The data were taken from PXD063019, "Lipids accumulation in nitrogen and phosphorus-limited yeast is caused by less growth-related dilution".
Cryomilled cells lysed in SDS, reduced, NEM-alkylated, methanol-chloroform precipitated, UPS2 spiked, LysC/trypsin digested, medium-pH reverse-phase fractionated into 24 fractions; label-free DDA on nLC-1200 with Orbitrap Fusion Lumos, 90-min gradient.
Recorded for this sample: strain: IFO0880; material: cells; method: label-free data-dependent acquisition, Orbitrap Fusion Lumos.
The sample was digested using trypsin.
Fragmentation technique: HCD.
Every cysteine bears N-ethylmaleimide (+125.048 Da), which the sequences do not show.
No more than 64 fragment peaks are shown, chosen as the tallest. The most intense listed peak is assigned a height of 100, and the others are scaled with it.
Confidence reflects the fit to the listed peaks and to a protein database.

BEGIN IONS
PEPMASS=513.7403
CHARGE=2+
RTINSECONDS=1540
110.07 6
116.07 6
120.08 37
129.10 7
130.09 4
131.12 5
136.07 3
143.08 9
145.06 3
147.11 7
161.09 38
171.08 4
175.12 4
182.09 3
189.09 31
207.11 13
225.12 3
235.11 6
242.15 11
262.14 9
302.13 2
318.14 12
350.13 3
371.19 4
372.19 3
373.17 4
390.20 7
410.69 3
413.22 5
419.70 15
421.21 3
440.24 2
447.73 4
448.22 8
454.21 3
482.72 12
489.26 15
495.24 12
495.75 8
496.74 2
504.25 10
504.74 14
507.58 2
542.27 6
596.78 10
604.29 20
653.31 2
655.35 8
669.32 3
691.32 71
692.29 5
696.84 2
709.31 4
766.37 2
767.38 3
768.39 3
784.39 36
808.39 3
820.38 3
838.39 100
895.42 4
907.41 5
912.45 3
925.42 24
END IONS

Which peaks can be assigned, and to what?
147.11 = y1, 262.14 = y2, 390.20 = y3, 489.26 = y4, 604.29 = y5, 691.32 = y6, 838.39 = y7, 419.70 = y7²⁺, 925.42 = y8, 189.09 = b2, 129.10 = y1-H2O, 130.09 = y1-NH3, 372.19 = y3-H2O, 373.17 = y3-NH3, 820.38 = y7-H2O, 410.69 = y7-H2O²⁺, 907.41 = y8-H2O, 454.21 = y8-H2O²⁺, 171.08 = b2-H2O, 318.14 = b3-H2O, 161.09 = a2, 504.74 = p-H2O²⁺, 207.11 = int(SF-CO), 235.11 = int(SF), 302.13 = int(SDV), 350.13 = int(FSD), 120.08 = imm F

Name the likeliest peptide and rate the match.
TSFSDVQDK - 0.99

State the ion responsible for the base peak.
The peak at m/z 838.39 is the ion y7, which here means the last 7 residues (FSDVQDK), charge 1+.

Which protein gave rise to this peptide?
Phosducin domain-containing protein (FGENESH: predicted gene_3.556, A0A0K3C942, Rhodotorula toruloides), residues 1532 to 1540.

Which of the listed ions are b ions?
b2.

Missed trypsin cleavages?
No missed cleavages.